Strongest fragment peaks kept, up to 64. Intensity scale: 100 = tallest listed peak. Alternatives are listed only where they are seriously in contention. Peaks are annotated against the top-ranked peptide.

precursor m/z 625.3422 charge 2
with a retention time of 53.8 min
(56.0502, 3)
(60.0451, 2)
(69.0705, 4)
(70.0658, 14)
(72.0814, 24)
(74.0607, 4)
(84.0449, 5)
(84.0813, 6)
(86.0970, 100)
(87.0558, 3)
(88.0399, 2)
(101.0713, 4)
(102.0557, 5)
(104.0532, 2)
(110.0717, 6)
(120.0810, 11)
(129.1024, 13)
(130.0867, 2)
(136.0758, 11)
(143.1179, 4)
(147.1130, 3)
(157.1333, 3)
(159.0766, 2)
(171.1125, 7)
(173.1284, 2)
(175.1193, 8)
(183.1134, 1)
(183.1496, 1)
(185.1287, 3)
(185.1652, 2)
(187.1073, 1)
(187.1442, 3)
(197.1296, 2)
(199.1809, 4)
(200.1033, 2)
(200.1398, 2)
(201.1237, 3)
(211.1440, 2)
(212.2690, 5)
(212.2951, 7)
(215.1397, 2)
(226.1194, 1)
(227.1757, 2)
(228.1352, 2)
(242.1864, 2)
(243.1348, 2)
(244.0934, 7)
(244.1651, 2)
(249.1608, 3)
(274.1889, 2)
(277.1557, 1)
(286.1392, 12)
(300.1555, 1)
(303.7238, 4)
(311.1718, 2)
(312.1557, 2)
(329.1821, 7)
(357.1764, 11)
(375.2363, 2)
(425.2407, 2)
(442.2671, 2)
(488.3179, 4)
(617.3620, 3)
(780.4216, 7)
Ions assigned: 72.0814 imm. V | 74.0607 imm. T | 84.0449 imm. E-H2O | 86.0970 imm. L/I | 88.0399 imm. D | 102.0557 imm. E | 136.0758 imm. Y | 143.1179 a2 | 157.1333 internal AI-CO | 171.1125 b2 | 173.1284 internal TV-CO | 175.1193 y1 | 183.1134 internal TV-H2O | 185.1287 internal AI | 187.1442 internal LT-CO | 197.1296 internal LT-H2O | 201.1237 internal TV | 215.1397 internal LT | 243.1348 internal EL | 244.0934 internal GDA | 249.1608 internal IY-CO | 274.1889 y2 | 277.1557 internal IY | 286.1392 b3 | 300.1555 internal DAI | 329.1821 a4 | 357.1764 b4 | 375.2363 y3 | 488.3179 y4 | 617.3620 y5 | 780.4216 y6
First choice: IGDAIYELTVR
Confidence in the match: 99%
Precursor mass error: -1.2 ppm
Bonds covered: 9 of 10
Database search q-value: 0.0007
Protein: Mini-ribonuclease 3 (mrnC, A0A3F3H2Q4)
Position in protein: 17-27
Taxon: Fructobacillus tropaeoli
Specificity: one end was not made by the enzyme

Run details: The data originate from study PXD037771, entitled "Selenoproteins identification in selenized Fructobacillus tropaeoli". This one is from Fructobacillus tropaeoli. Recorded for this sample: strain: CRL 2034; material: cell-free extract; medium: MRSf; time: 24 h growth; extract: size-exclusion chromatography selenium peak fraction, trypsin digest. Digestion was done with trypsin. Peptides were fragmented with HCD and the spectra were recorded on Q Exactive HF.